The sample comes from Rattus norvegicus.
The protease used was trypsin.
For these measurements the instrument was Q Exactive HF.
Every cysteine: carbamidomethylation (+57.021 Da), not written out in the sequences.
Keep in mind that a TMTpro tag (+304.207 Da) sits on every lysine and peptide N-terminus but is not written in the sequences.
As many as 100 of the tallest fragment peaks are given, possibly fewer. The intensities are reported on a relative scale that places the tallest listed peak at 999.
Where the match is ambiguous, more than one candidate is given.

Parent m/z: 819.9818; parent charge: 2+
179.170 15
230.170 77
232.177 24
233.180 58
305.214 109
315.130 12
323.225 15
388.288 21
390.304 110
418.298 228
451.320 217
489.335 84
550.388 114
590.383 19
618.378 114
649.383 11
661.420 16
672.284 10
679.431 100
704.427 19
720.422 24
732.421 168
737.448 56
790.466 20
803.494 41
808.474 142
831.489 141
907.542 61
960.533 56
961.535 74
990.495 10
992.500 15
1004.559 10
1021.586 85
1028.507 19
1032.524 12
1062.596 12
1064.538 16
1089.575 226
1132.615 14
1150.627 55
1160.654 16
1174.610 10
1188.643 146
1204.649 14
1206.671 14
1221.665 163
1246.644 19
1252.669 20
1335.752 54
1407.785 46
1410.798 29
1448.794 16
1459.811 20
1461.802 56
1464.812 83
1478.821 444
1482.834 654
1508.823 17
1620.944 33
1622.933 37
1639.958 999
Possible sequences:
1. IAENVEEVK 0.99
Modified residues: only the fixed ones | Elemental formula: C60[13C]14H125N13[15N]4O23 | Share of listed intensity explained: 45% | Cleavages seen: 8 of 8 | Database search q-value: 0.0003 | Source protein: Syntaxin-1A (Stx1a, P32851) | Location: 47-55 | Stretches of unproven order: none
Ion assignments:
| m/z | ion |
|---|---|
| 418.298 | b1 |
| 1089.575 | b7 |
| 451.320 | y1 |
| 732.421 | b4 |
| 1221.665 | y8 |
| 1188.643 | b8 |
| 808.474 | y4 |
| 831.489 | b5 |
| 550.388 | y2 |
| 618.378 | b3 |
| 390.304 | a1 |
| 305.214 | cleaved tag |
| 679.431 | y3 |
| 1021.586 | y6 |
| 489.335 | b2 |
| 907.542 | y5 |
| 960.533 | b6 |
| 1150.627 | y7 |
| 803.494 | a5 |
| 790.466 | y4-H2O |
| 704.427 | a4 |
| 590.383 | a3 |
| 1160.654 | a8 |
| 661.420 | y3-H2O |
| 1132.615 | y7-H2O |
| 1204.649 | y8-NH3 |
| 315.130 | internal-AEN |
| 1004.559 | y6-NH3 |